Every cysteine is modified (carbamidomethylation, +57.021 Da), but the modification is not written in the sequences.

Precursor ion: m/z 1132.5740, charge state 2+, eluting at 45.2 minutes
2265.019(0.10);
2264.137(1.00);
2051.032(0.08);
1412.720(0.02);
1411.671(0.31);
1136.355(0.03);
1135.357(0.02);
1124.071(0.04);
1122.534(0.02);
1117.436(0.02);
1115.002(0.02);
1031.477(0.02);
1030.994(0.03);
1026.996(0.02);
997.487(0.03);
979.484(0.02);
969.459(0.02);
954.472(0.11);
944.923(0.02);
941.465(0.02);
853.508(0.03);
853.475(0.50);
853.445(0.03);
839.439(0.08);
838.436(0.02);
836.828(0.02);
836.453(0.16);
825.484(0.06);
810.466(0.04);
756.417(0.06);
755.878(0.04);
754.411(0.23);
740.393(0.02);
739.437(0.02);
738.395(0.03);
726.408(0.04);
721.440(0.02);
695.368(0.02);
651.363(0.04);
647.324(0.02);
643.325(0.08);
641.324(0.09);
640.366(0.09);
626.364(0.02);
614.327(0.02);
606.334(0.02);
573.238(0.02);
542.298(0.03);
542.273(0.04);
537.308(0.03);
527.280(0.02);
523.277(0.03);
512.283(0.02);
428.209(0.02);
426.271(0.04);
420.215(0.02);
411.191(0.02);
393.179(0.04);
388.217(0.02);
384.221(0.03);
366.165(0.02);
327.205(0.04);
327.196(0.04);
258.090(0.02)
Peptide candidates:
#1 NVLGQELVPCSLDPVTGFYR - 0.99
Calculated monoisotopic mass: 2263.1307 Da | Precursor mass error: +1.2 ppm | Backbone bonds with an ion: 11 of 19 | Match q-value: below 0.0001 | Order taken from the database: N1-V2, P9-L12, P14-V15, G17-R20
Peak assignments:
2265.019(0.10) none;
2264.137(1.00) precursor;
2051.032(0.08) y18;
1412.720(0.02) none;
1411.671(0.31) y12;
1136.355(0.03) none;
1135.357(0.02) none;
1124.071(0.04) precursor-NH3++;
1122.534(0.02) none;
1117.436(0.02) none;
1115.002(0.02) none;
1031.477(0.02) none;
1030.994(0.03) none;
1026.996(0.02) none;
997.487(0.03) none;
979.484(0.02) none;
969.459(0.02) y17++;
954.472(0.11) y8;
944.923(0.02) none;
941.465(0.02) none;
853.508(0.03) none;
853.475(0.50) b8;
853.445(0.03) none;
839.439(0.08) y7;
838.436(0.02) none;
836.828(0.02) none;
836.453(0.16) b8-NH3;
825.484(0.06) a8;
810.466(0.04) none;
756.417(0.06) none;
755.878(0.04) y13++;
754.411(0.23) b7;
740.393(0.02) none;
739.437(0.02) none;
738.395(0.03) none;
726.408(0.04) none;
721.440(0.02) none;
695.368(0.02) none;
651.363(0.04) none;
647.324(0.02) none;
643.325(0.08) y5;
641.324(0.09) b6;
640.366(0.09) none;
626.364(0.02) none;
614.327(0.02) none;
606.334(0.02) none;
573.238(0.02) internal-PCSLD;
542.298(0.03) none;
542.273(0.04) y4;
537.308(0.03) none;
527.280(0.02) none;
523.277(0.03) none;
512.283(0.02) b5;
428.209(0.02) none;
426.271(0.04) none;
420.215(0.02) none;
411.191(0.02) none;
393.179(0.04) none;
388.217(0.02) none;
384.221(0.03) b4;
366.165(0.02) none;
327.205(0.04) b3;
327.196(0.04) none;
258.090(0.02) internal-PC

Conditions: Sample origin: Caulobacter vibrioides NA1000. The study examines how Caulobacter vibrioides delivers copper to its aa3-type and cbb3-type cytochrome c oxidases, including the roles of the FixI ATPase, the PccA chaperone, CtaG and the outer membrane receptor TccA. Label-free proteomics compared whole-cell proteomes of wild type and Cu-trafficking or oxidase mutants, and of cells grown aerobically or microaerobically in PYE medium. Sample details: strain: NA1000; material: whole cells. Protein digestion was performed with trypsin. Analysis was carried out on timsTOF Pro.